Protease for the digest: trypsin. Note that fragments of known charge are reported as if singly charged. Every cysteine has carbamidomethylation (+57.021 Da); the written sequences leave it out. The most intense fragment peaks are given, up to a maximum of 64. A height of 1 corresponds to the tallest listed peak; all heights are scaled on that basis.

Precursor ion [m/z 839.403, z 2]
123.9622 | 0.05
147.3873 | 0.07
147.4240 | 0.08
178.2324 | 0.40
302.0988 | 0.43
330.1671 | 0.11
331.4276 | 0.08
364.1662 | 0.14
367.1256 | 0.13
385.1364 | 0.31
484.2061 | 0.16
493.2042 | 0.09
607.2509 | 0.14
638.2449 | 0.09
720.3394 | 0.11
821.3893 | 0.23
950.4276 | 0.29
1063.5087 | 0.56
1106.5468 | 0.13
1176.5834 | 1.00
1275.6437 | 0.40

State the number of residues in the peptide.
Number of residues: 15.

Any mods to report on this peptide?
No modifications to list.

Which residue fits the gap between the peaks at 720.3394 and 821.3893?
They sit 101.0499 apart, and that matches threonine (T) (residue mass 101.0477).

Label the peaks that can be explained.
364.1662 -> y3, 493.2042 -> y4, 607.2509 -> y5, 720.3394 -> y6, 821.3893 -> y7, 950.4276 -> y8, 1063.5087 -> y9, 1176.5834 -> y10, 1275.6437 -> y11, 302.0988 -> b3, 385.1364 -> b4-H2O, 484.2061 -> b5-H2O

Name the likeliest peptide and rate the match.
EDGTVIIETINECGK, probability 0.99

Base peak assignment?
m/z 1176.5834 represents y10, namely the last 10 residues (IIETINECGK), charge 1+.

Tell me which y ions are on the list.
y3, y4, y5, y6, y7, y8, y9, y10 and y11.

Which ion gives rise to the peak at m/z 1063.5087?
m/z 1063.5087 is assigned as y9, that is, the last 9 residues (IETINECGK), charge 1+.

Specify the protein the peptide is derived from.
Uncharacterized protein LOC113508696 (LOC113508696, A0A7E5X4Z5, Trichoplusia ni), residues 66 to 80.